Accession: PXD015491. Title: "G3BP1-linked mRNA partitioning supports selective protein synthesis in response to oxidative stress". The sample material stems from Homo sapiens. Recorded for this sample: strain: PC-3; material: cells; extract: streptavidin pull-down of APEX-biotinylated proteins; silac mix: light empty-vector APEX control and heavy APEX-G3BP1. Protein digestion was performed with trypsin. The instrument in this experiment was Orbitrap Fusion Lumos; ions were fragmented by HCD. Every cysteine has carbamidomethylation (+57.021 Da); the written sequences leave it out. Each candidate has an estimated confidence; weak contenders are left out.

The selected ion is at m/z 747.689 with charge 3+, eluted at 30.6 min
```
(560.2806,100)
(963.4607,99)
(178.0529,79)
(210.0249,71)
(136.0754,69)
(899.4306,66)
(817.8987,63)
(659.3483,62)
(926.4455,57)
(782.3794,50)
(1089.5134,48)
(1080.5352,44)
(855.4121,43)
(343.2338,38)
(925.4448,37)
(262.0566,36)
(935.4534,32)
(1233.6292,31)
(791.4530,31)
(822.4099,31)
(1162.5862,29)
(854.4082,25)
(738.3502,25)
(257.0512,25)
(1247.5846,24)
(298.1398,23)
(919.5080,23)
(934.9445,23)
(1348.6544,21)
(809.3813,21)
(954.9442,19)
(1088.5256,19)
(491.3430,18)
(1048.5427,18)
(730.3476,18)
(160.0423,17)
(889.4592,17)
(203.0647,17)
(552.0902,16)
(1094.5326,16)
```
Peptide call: DSLGAYASQDANEQGQDLGK(+8)R(+10) 0.99
Chemical formula: C78[13C]12H143N23[15N]6O37 | Theoretical neutral mass: 2240.0424 Da | Matched intensity: 49% | Cleavages seen: 13 of 20 | Protein: 182 kDa tankyrase-1-binding protein (TNKS1BP1, Q9C0C2) | Protein's organism: Homo sapiens | Observed mass: 2240.045 Da
Ions assigned: [(963.4607, "y18++"), (136.0754, "immonium Y"), (899.4306, "y16++"), (817.8987, "y15++"), (926.4455, "y17-NH3++"), (782.3794, "y14++"), (935.4534, "y17++ M+1"), (1233.6292, "y11"), (791.4530, "y7"), (1162.5862, "y10"), (298.1398, "b3-H2O"), (919.5080, "y8"), (934.9445, "y17++"), (1348.6544, "y12"), (809.3813, "y15-NH3++"), (954.9442, "y18-NH3++"), (491.3430, "y4"), (1048.5427, "y9"), (730.3476, "y13-NH3++"), (203.0647, "b2")]